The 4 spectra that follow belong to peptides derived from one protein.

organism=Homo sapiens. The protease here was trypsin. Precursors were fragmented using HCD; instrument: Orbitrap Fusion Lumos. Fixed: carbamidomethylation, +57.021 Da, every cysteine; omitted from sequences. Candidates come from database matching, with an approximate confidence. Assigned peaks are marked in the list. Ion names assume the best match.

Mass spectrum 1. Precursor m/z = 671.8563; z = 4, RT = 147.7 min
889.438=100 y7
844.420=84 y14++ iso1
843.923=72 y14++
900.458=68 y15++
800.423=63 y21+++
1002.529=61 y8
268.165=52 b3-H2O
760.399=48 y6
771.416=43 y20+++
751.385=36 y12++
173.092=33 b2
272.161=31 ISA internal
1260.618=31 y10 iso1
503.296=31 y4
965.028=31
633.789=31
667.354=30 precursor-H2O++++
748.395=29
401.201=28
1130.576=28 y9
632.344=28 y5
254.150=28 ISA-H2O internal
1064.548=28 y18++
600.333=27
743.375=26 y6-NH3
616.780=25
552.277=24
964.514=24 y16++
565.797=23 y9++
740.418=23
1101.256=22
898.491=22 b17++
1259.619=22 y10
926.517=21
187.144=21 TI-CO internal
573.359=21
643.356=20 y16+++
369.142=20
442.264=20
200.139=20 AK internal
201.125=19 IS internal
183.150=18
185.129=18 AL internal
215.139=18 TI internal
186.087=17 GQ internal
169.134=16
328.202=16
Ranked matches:
1. ATISALEAKIGQLEEQLEQEAKER, 99%

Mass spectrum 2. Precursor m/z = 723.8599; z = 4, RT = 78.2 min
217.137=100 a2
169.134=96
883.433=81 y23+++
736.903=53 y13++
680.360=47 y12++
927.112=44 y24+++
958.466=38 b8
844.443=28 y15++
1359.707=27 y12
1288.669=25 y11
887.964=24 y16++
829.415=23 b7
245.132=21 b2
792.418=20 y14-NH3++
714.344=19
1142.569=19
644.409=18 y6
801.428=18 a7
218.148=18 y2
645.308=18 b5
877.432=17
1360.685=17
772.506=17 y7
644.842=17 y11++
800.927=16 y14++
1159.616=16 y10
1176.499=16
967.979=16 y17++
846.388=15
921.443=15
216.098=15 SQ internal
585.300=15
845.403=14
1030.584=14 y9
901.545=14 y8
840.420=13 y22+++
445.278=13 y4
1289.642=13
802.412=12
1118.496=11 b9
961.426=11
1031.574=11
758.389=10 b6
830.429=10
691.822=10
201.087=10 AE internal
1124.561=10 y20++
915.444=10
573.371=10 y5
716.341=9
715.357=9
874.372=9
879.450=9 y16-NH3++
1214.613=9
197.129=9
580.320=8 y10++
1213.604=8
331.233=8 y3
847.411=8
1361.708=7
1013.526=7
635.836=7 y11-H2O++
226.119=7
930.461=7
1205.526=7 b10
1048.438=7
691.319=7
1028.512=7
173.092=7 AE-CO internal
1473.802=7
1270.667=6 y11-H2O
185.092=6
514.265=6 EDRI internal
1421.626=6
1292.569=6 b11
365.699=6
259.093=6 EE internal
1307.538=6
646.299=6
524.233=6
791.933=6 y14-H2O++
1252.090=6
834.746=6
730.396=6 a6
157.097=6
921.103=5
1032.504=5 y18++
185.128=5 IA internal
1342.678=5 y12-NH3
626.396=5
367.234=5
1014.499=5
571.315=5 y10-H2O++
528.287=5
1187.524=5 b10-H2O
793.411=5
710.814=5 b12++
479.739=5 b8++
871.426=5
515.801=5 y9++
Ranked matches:
1. LMEDRIAECSSQLAEEEEKAKNLAK, 99%

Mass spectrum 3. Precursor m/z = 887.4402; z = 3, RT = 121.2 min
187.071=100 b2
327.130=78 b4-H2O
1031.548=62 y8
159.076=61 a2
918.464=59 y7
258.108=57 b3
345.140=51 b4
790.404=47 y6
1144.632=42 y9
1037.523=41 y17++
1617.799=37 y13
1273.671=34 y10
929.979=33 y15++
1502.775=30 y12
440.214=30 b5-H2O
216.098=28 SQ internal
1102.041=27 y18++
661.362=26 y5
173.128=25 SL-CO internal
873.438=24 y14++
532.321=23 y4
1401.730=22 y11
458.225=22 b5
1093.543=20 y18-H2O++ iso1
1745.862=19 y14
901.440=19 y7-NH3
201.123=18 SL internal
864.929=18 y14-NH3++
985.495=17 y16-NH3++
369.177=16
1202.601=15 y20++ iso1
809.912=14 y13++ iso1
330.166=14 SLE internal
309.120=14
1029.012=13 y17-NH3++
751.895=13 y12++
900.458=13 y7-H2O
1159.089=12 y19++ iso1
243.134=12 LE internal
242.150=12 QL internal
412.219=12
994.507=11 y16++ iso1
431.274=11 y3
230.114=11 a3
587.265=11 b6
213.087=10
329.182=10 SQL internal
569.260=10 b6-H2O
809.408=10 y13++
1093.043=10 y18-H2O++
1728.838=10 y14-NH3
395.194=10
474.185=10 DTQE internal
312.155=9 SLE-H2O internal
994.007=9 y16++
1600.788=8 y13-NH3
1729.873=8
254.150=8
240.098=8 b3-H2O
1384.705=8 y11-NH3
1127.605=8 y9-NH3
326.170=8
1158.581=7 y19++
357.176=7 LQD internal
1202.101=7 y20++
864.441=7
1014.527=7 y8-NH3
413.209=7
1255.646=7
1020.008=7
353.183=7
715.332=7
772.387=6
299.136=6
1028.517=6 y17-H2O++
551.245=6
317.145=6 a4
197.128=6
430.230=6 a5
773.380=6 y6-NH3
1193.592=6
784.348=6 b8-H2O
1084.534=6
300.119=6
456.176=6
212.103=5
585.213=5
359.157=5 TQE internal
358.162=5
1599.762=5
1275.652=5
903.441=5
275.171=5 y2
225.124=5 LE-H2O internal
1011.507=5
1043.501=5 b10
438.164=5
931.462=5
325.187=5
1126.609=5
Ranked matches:
1. DAASLESQLQDTQELLQEETRQK, 99%

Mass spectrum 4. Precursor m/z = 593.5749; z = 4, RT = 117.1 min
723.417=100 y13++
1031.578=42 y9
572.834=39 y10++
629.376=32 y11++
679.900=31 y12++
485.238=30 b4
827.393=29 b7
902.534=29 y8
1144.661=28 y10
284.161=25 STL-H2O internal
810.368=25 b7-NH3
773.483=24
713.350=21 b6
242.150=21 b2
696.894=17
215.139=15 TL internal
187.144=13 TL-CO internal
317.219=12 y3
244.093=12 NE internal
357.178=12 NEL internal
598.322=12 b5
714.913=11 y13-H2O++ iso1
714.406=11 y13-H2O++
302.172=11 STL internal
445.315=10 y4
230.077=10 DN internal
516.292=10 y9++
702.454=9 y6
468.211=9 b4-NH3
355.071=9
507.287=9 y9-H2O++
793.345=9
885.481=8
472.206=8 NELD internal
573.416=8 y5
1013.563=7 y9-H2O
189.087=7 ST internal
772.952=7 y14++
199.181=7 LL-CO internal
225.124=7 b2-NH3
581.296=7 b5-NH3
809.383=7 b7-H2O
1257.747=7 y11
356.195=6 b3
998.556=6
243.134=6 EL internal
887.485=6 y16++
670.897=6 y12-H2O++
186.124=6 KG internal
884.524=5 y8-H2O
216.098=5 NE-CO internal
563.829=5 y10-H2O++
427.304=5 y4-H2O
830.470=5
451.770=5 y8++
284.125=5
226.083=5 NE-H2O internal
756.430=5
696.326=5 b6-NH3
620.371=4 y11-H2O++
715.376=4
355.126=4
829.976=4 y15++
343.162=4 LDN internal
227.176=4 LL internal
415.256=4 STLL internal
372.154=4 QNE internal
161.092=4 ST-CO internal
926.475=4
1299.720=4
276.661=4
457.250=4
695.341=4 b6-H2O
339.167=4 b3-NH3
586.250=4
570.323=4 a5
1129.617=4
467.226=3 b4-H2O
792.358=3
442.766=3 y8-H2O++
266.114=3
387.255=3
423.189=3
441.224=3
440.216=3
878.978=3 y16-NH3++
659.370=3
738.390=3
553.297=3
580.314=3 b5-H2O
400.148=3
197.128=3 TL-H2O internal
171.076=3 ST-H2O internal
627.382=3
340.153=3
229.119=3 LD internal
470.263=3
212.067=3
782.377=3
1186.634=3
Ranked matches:
1. LQNELDNVSTLLEEAEKKGIK, 99%

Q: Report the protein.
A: Myosin-10 (MYH10, P35580).